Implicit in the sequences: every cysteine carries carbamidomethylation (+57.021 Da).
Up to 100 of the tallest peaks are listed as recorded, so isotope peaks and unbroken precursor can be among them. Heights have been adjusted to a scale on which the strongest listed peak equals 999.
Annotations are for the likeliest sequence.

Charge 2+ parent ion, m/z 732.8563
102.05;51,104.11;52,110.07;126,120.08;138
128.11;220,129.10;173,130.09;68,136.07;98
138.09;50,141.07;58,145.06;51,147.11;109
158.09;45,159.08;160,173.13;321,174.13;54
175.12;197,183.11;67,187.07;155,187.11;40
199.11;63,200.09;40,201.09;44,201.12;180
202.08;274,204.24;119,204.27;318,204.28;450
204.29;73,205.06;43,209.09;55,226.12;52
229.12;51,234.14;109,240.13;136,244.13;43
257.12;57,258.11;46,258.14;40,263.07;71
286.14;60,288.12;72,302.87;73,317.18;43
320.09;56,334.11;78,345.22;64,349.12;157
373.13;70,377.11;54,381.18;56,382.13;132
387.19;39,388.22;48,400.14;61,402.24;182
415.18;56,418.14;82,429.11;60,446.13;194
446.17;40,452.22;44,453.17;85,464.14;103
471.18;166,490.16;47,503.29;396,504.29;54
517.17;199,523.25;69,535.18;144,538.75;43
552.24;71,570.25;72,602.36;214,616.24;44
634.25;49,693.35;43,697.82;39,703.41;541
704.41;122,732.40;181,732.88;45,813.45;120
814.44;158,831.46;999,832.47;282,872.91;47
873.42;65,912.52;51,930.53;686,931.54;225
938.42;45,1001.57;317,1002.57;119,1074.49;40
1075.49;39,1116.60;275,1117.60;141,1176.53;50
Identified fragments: internal TG-18 = 141.07, b2 = 145.06, y1-17 = 158.09, internal TG = 159.08, internal TV-28 = 173.13, internal TV-28 iso1 = 174.13, y1 = 175.12, internal TV-18 = 183.11, internal DA = 187.07, internal TV = 201.12, b3 = 202.08, internal GM(+15.99) = 205.06, internal VTG-18 = 240.13, internal VTG = 258.14, internal M(+15.99)D = 263.07, internal DAV = 286.14, internal GM(+15.99)D = 320.09, internal M(+15.99)DA = 334.11, y3 = 345.22, b4 = 349.12, internal GGM(+15.99)D = 377.11, b5-64 = 400.14, y4 = 402.24, b5-18 = 446.13, b5 = 464.14, b6-64 = 471.18, y5 = 503.29, y5 iso1 = 504.29, b6-18 = 517.17, b6 = 535.18, b7-64 = 570.25, y6 = 602.36, b7-18 = 616.24, b7 = 634.25, y7 = 703.41, y7 iso1 = 704.41, y8-18 = 813.45, y8-17 = 814.44, y8 = 831.46, y8 iso1 = 832.47, y9-18 = 912.52, y9 = 930.53, y9 iso1 = 931.54, y10 = 1001.57, y10 iso1 = 1002.57, y11 = 1116.60, y11 iso1 = 1117.60
Interpretation: SGGM(+15.99)DAVQTVTGGLR
How sure: 99%
Close rivals: none
PTMs: oxidation on M4 | Molecular formula: C58H101N19O23S | Precursor mass error: -4.0 ppm | Share of listed intensity explained: 65% | Cleavages seen: 12 of 14 | Protein match: EH domain-containing protein 4 (Ehd4, Q9EQP2) | Organism: Mus musculus | Measured neutral mass: 1463.698 Da | Order not fixed by the main ion series: S1-G2, G13-L14

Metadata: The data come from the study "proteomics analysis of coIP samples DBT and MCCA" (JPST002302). The sample was prepared from Mus musculus. Peptides were generated by digestion with trypsin. Data were collected with HCD fragmentation on Q Exactive.